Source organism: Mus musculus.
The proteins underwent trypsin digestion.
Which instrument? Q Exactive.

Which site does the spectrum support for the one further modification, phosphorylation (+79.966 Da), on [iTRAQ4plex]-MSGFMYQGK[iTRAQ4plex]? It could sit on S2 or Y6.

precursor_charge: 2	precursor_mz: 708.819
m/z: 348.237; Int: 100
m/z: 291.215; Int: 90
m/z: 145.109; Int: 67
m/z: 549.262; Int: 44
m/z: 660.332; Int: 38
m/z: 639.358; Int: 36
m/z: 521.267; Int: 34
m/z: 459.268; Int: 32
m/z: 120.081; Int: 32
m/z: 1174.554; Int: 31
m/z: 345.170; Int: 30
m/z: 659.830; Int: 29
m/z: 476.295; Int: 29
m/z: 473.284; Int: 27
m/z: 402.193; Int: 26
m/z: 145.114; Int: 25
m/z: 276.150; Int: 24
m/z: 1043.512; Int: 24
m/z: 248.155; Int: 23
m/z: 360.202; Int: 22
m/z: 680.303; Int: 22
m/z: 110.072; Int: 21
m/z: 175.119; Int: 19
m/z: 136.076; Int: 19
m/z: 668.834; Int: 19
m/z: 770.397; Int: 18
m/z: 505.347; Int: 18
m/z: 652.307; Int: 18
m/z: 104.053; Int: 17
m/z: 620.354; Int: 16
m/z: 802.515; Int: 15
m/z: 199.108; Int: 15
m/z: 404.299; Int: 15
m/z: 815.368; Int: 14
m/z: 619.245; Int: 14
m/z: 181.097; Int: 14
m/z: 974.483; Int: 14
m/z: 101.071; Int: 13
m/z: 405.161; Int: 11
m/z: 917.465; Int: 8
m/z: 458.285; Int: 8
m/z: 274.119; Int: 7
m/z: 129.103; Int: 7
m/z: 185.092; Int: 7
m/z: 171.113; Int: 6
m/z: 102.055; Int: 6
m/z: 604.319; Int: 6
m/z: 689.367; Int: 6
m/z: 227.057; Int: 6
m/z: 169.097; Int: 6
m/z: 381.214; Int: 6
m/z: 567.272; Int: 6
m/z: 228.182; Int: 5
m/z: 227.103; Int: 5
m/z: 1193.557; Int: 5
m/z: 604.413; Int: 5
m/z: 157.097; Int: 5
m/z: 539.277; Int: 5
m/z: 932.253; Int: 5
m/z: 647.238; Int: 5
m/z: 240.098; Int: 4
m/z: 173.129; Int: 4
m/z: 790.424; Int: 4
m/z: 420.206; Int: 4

With the modification on S2 there is a fit to y4 at 639.358, y5 at 770.397 and y7 at 974.483; with it on Y6 there is not. site: S2 | peptide: [iTRAQ4plex]-MS[Phospho]GFMYQGK[iTRAQ4plex].

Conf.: 99%
Peak assignments:
m/z 101.071: imm(Q)
m/z 104.053: imm(M)
m/z 120.081: imm(F)
m/z 136.076: imm(Y)
m/z 145.109: cleaved tag
m/z 248.155: a1
m/z 276.150: b1
m/z 291.215: y1
m/z 345.170: b2-H3PO4
m/z 348.237: y2
m/z 402.193: b3-H3PO4
m/z 458.285: y3-H2O
m/z 459.268: y3-NH3
m/z 476.295: y3
m/z 549.262: b4-H3PO4
m/z 619.245: a4
m/z 639.358: y4
m/z 647.238: b4
m/z 659.830: precursor-H3PO4^2
m/z 660.332: precursor-H3PO4^2 isotope
m/z 680.303: b5-H3PO4
m/z 770.397: y5
m/z 917.465: y6
m/z 974.483: y7
m/z 1043.512: y8-H3PO4
Probably co-isolated: [iTRAQ4plex]-SQIFSTASDNQPTVTIK[iTRAQ4plex] (3+, m/z 709.05): b2 360.202, y2 404.299, b3 473.284, y3 505.347, y4 604.413, b4 620.354, y6 802.515